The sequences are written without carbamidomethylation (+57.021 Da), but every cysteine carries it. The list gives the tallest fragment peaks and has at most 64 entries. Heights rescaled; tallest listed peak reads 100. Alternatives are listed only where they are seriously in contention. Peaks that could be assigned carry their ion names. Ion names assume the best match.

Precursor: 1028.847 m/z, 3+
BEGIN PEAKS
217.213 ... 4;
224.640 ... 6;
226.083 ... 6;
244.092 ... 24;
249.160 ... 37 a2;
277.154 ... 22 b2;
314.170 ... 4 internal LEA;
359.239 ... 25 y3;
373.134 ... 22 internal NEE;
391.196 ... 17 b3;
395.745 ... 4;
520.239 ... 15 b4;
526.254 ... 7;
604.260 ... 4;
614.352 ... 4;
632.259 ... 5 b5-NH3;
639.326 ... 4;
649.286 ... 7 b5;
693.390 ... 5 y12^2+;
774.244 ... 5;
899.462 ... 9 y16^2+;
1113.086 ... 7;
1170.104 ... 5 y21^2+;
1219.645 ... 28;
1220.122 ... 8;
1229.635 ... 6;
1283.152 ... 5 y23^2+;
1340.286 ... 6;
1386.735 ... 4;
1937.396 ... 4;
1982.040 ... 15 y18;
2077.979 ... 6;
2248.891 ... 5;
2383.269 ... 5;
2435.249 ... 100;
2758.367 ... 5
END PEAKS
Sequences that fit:
1. YLNEEPDLEALPEADRPAFQAQLDALR [0.90]
Mods: none
Elemental formula: C136H210N36O46
Theoretical neutral mass: 3083.5200 Da
Share of listed intensity explained: 43%
Cleavages seen: 9 of 26
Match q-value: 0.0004
Residues the ladder does not order: Y1-L2, D7-E9, A10-L11, P12-D15, R16-D24, A25-R27

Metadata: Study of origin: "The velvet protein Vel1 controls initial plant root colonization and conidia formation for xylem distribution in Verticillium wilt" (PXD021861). The sample under study is from Verticillium dahliae JR2. Sample conditions: strain: JR2; material: mycelium; medium: potato dextrose medium; time: 72 h growth; extract: GFP-Trap affinity pull-down. Proteolysis was carried out with trypsin. Instrument | Q Exactive HF. Fragment m/z values are singly charged equivalents where a charge could be assigned, and as recorded otherwise.